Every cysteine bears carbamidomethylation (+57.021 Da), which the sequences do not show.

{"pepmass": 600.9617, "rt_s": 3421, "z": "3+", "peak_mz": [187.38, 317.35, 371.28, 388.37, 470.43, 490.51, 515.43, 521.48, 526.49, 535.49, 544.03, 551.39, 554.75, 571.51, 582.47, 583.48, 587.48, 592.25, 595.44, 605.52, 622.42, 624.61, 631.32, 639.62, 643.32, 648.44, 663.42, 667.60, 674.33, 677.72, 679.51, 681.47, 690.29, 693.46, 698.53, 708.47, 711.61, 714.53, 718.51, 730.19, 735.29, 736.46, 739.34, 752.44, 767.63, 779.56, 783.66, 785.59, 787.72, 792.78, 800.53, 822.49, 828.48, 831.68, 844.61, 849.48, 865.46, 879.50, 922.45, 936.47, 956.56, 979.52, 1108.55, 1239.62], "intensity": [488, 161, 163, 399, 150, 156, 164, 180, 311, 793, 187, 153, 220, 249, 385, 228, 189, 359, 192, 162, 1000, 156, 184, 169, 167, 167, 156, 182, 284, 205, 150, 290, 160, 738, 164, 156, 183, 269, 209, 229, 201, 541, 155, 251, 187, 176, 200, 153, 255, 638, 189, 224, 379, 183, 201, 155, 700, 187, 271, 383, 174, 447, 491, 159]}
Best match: TMRSFLEGGEASFAAAR 99%
Chemical formula: C77H121N23O25S; Mass error: +0.4 ppm; Matched intensity: 42%; Cleavages seen: 10 of 16; From protein: Oxaloacetate tautomerase fahd2, mitochondrial (LOC110072118, A0A6J0SLW4); Position in protein: 79-95; Protein's organism: Pogona vitticeps; Observed mass: 1799.863 Da; Cleavage: one end was not made by the enzyme; Stretches of unproven order: T1-S4, F5-L6, A15-R17
What each peak is:
ion	m/z
y(3)	317.35
y(4)	388.37
y(5)	535.49
y(6)	622.42
y(7)	693.46
y(8)	822.49
y(9)	879.50
y(10)	936.47
y(13)²⁺	663.42
b(6)	736.46
b(7)	865.46
b(8)	922.45
b(9)	979.52
b(9)²⁺	490.51
b(10)	1108.55
b(10)²⁺	554.75
b(6)-H2O	718.51
a(6)	708.47
b(3)-H2O or y(4)-NH3	371.28

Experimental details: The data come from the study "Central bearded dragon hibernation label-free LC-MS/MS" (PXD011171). This sample is of Pogona vitticeps origin. The peptides come from proteins digested with trypsin. Instrument: Orbitrap Fusion Lumos. Fragment masses are of low resolution, good to about 0.5 m/z.